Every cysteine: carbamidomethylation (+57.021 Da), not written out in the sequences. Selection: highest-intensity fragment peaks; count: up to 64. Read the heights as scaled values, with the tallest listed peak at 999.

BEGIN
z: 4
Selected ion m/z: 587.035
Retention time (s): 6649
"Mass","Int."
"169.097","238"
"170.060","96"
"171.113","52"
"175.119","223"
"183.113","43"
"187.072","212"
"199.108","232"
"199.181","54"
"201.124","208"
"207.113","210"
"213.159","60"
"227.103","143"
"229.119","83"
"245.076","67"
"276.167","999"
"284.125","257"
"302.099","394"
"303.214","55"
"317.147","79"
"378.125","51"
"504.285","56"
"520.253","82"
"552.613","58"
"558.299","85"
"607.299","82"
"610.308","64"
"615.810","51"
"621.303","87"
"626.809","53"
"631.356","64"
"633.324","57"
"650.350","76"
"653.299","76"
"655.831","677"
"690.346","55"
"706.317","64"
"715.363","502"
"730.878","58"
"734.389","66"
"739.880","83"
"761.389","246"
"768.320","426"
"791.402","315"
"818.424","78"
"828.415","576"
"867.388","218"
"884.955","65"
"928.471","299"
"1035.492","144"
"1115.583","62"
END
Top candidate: FKFDDDVPAPGEVHGLVMDTR (near certain, 99%)
Monoisotopic mass: 2344.1158 Da
Intensity explained: 58%
Protein: Major facilitator superfamily associated domain-containing protein (mfsd-6, Q95Y88)
Residues: 324-344
Order not shown by the fragments: F1-K2, F3-D5, P8-A9, G11-V13, V17-T20
Peaks accounted for: 169.097 (PA internal), 171.113 (GL internal), 175.119 (y1), 187.072 (GE internal), 201.124 (EV-CO internal), 213.159 (LV internal), 229.119 (EV internal), 276.167 (b2), 284.125 (PGE internal), 520.253 (b4-H2O), 607.299 (y11++), 621.303 (y5), 653.299 (b5), 655.831 (y12++), 730.878 (y14-H2O++), 734.389 (y6), 739.880 (y14++), 768.320 (b6), 791.402 (y7), 867.388 (b7), 928.471 (y8), 1035.492 (b9)

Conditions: Organism: Caenorhabditis elegans. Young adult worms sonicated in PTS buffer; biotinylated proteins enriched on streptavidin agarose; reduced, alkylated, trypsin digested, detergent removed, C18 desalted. Experimental condition: material: whole animals, neuronal proteins labelled by TurboID; genotype: pkc-1(nj3) loss of function; pan-neuronal TurboID; time: young adult; extract: streptavidin-enriched proteins, total peptides. Protein digestion was performed with trypsin. Recorded with HCD fragmentation (instrument: Q Exactive HF).